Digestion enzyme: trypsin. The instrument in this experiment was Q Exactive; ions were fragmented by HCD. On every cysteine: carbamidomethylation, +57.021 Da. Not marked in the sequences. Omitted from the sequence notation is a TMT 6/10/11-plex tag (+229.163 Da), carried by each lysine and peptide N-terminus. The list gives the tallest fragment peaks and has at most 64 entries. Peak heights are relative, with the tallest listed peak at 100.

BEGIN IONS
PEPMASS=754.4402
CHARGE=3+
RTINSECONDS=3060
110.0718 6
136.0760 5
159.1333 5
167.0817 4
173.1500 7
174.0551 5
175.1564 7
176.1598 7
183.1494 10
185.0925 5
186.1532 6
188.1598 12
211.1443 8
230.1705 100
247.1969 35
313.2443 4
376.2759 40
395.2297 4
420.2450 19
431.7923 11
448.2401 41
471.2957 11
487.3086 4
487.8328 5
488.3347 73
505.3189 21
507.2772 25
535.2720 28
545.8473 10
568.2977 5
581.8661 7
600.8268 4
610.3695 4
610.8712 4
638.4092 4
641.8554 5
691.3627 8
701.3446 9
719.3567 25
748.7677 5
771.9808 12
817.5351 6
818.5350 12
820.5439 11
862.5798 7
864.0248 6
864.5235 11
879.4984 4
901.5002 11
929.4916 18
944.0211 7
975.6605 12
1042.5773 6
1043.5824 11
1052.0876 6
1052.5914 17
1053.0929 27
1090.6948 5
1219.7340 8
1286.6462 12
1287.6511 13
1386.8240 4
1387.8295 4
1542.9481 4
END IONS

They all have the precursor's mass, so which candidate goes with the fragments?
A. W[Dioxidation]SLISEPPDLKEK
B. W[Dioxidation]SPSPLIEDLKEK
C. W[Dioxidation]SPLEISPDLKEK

Candidate B, W[Dioxidation]SPSPLIEDLKEK.

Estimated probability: 0.90
Matched peaks:
376.2759  y1 +K
505.3189  y2 +E
862.5798  y3 +K
431.7923  y3^2
975.6605  y4 +L
488.3347  y4^2
1090.6948  y5 +D
545.8473  y5^2
1219.7340  y6 +E
610.3695  y6^2
1542.9481  y9 +PLI
771.9808  y9^2
864.0248  y11^2 +PS
448.2401  b1 +W[Dioxidation]
535.2720  b2 +S
719.3567  b4 +PS
929.4916  b6 +PL
1042.5773  b7 +I
1286.6462  b9 +ED
487.3086  y2-H2O
701.3446  b4-H2O
420.2450  a1
507.2772  a2
691.3627  a4
901.5002  a6
748.7677  precursor-NH3^3
167.0817  SP-H2O internal
183.1494  PL-CO internal
185.0925  SP internal
211.1443  PL internal
395.2297  PSPL internal
568.2977  PLIED internal
230.1705  tag ion
610.8712  y6^2 isotope
864.5235  y11^2 isotope
1287.6511  b9 isotope